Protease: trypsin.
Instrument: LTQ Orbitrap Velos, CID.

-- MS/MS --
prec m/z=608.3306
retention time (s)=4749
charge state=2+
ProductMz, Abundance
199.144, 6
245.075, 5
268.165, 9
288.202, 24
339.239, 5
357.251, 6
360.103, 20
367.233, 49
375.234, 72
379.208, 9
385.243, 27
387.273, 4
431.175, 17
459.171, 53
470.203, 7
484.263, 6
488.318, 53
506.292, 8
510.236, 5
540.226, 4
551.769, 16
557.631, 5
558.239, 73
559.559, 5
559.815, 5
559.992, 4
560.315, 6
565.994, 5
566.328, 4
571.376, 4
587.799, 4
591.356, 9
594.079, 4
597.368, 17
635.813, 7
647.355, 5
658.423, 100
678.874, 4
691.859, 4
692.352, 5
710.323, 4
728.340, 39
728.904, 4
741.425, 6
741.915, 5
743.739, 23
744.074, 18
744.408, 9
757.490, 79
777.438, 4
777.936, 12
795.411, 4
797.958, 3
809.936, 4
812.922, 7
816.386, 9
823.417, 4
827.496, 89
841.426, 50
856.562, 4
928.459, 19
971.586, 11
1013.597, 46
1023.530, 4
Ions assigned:
ion	m/z
y2	288.202
y3	375.234
y4	488.318
y6	658.423
y7	757.490
y8	856.562
y9	971.586
b2	245.075
b3	360.103
b4	459.171
b5	558.239
b7	728.340
b8	841.426
b9	928.459
b5-H2O	540.226
b8-H2O	823.417
b10-H2O	1023.530
a4	431.175
VV internal	199.144
Assignment: DEDVVGLISIR, confident
Molecular formula: C52H90N14O19; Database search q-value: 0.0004; Residues whose order the peaks leave open: D1-E2, G6-L7, I10-R11